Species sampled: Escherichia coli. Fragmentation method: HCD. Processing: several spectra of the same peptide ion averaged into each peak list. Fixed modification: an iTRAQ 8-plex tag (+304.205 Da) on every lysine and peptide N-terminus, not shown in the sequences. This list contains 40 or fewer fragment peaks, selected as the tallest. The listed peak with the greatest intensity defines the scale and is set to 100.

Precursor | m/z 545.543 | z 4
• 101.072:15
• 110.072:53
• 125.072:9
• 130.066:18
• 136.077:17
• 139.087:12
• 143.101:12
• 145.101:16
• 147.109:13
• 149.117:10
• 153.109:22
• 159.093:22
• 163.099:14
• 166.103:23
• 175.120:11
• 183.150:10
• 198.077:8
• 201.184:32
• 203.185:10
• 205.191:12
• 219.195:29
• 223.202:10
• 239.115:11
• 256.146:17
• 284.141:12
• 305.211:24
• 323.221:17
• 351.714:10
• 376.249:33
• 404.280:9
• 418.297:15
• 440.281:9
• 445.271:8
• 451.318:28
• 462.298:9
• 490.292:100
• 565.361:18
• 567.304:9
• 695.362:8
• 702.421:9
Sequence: ANPWQQFAETHNK (probable)
Formula: C84[13C]14H147N27[15N]2O27 | Bond coverage: 5 of 12 | Residues whose order the peaks leave open: P3-T10
Fragment assignments: 451.32: y1; 565.36: y2; 702.42: y3; 351.71: y3++; 376.25: b1; 490.29: b2; 567.30: y7-NH3++; 695.36: y9-NH3++; 462.30: a2; 239.12: internal TH; 256.15: internal PW-CO; 284.14: internal PW; 101.07: imm Q; 110.07: imm H; 159.09: imm W; 305.21: cleaved tag